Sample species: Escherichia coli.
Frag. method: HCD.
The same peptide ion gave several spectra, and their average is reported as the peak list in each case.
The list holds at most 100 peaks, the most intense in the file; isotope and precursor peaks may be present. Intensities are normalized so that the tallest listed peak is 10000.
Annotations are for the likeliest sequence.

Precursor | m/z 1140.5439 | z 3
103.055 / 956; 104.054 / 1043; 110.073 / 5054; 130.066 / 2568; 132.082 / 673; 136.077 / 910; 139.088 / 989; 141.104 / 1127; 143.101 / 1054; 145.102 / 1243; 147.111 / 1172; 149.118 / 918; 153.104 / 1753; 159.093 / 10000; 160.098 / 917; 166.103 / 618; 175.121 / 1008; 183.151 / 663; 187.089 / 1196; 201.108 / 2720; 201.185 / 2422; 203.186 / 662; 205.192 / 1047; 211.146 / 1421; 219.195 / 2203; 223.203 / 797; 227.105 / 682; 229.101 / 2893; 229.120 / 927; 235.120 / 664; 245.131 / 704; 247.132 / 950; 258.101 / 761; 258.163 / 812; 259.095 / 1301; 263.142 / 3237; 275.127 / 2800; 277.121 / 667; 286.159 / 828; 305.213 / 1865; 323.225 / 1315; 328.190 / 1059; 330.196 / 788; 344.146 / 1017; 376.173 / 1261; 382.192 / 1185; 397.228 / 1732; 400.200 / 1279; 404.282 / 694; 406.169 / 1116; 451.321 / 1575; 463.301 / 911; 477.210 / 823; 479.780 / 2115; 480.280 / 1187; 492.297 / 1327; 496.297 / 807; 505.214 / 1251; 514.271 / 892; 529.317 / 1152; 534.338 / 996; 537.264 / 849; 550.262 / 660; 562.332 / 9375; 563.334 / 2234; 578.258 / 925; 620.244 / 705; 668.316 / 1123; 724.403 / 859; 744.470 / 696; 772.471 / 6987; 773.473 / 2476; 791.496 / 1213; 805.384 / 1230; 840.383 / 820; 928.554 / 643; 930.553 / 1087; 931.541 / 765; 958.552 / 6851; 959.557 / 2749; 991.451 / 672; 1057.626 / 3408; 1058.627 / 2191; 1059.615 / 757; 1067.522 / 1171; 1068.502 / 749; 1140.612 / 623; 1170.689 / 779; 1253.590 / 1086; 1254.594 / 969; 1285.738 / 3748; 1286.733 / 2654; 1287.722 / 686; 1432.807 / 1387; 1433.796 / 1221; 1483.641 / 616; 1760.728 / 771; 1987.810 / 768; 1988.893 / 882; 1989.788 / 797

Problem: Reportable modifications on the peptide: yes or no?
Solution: Yes, it carries an iTRAQ 8-plex tag on the N-terminus.

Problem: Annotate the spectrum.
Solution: 104.054 immonium M, 110.073 immonium H, 159.093 immonium W, 160.098 immonium W+i, 183.151 int(PL-CO), 201.108 int(PM-CO), 211.146 int(PL), 229.101 int(PM), 229.120 int(ID), 235.120 int(HP), 245.131 y2-H2O, 247.132 int(HH-CO), 258.163 int(WV-CO), 263.142 y2, 275.127 int(HH), 277.121 int(FE), 286.159 int(WV), 305.213 tag ion, 328.190 int(VID), 376.173 int(FPM), 382.192 y3-H2O, 397.228 int(PLW), 400.200 y3, 406.169 int(MHH), 463.301 a1, 477.210 int(AMHH), 496.297 int(PLWV), 505.214 int(PMFE), 514.271 int(WVID), 534.338 a2, 537.264 y4, 562.332 b2, 563.334 b2+i, 620.244 int(PMFED), 668.316 y5, 724.403 int(PLWVID), 744.470 a4, 772.471 b4, 773.473 b4+i, 840.383 y7, 930.553 a5, 931.541 a5+i, 958.552 b5, 959.557 b5+i, 1057.626 b6, 1058.627 b6+i, 1059.615 b6+2i, 1067.522 y10, 1170.689 b7, 1253.590 y12, 1254.594 y12+i, 1285.738 b8, 1286.733 b8+i, 1287.722 b8+2i, 1432.807 b9, 1433.796 b9+i, 1483.641 y14, 1987.810 y18

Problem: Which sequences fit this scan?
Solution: [iTRAQ8plex]-WAPLWVIDFPMFEDDGEGGLTAMHHPF (99%)

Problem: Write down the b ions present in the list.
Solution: b2, b4, b5, b6, b7, b8 and b9.

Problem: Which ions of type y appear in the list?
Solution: y2, y3, y4, y5, y7, y10, y12, y14 and y18.